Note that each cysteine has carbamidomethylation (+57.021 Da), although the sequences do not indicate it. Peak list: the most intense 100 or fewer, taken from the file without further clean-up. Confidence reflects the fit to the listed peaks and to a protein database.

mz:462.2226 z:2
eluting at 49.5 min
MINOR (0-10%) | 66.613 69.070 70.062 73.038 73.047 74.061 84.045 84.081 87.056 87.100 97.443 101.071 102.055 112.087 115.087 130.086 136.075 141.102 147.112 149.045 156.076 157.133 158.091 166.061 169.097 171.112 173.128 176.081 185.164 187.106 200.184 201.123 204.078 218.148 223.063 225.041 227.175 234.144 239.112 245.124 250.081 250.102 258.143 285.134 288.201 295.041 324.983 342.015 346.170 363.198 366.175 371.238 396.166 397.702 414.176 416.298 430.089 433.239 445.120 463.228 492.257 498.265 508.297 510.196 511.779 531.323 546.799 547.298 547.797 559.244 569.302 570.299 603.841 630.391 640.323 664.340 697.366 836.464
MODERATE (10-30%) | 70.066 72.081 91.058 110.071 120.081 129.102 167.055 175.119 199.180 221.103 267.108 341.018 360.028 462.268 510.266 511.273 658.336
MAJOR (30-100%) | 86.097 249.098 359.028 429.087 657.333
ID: EHFFTSR (confidence 0.99)
Monoisotopic mass: 922.4297 Da; Mass error: +1.0 ppm; Bonds covered: 5 of 6; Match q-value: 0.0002; Precursor neutral mass: 922.431 Da; Residues the ladder does not order: T5-S6
Explained peaks:
immonium T	74.061
immonium E-H2O	84.045
a1	102.055
immonium H	110.071
immonium R-NH3	112.087
immonium F	120.081
y1-NH3	158.091
y1	175.119
a2	239.112
y2-NH3	245.124
b2-H2O	249.098
b2-H2O M+1	250.102
b2	267.108
y3-NH3	346.170
y3	363.198
b3-H2O	396.166
y6²⁺	397.702
b3	414.176
y4-H2O	492.257
y4	510.266
y4 M+1	511.273
y5	657.333
y5 M+1	658.336

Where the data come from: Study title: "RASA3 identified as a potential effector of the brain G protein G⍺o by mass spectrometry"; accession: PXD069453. The biological material was derived from Mus musculus. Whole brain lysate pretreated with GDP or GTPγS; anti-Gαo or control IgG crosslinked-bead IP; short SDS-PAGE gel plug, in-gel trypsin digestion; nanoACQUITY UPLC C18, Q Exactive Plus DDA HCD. Recorded for this sample: material: whole brain lysate immunoprecipitate; treatment: control IgG IP; extract: gel plug in-gel tryptic digest. The proteins had been digested by trypsin. Acquired on Q Exactive Plus with HCD.